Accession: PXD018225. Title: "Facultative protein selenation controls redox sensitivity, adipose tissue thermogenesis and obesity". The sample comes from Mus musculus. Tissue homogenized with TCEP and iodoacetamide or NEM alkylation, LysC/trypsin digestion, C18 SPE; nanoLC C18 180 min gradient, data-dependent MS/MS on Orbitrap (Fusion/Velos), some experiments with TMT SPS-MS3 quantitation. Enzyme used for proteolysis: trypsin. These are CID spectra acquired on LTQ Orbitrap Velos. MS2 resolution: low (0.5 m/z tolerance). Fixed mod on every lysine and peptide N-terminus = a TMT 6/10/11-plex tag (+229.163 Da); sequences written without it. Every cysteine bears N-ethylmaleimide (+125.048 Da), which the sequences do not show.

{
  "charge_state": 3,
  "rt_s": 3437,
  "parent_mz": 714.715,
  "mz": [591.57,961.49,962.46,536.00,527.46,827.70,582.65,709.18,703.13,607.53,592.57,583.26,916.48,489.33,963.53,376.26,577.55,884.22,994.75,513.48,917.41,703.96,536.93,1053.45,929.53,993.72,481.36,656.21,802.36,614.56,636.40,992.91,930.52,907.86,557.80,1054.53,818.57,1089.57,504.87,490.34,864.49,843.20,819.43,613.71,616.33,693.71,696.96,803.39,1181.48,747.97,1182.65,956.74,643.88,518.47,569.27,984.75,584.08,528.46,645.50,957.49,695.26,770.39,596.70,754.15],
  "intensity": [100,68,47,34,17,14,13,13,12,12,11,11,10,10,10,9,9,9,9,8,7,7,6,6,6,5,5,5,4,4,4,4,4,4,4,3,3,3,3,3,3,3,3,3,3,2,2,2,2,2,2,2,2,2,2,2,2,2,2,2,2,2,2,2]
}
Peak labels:
- 591.57: b8^2
- 961.49: y5
- 962.46: y5 isotope
- 527.46: b7^2
- 827.70: b11^2
- 916.48: b6
- 489.33: y2
- 376.26: y1
- 884.22: b12^2 or y12-NH3^2
- 917.41: b6 isotope
- 1053.45: b7
- 802.36: b5
- 636.40: y3
- 1054.53: b7 isotope
- 1089.57: y6
- 490.34: y2 isotope
- 864.49: y4
- 613.71: y7^2
- 616.33: b4
- 803.39: b5 isotope
- 1181.48: b8
Sequences that fit:
1. EGSIWNHQPCFLK: confident
Modifications: only the fixed ones; Elemental formula: C93[13C]8H150N22[15N]2O25S; Theoretical neutral mass: 2141.1134 Da; Cleavages seen: 9 of 12; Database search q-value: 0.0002; From protein: Vesicular integral-membrane protein VIP36 (Lman2, Q9DBH5); Residues: 100-112; Measured neutral mass: 2141.123 Da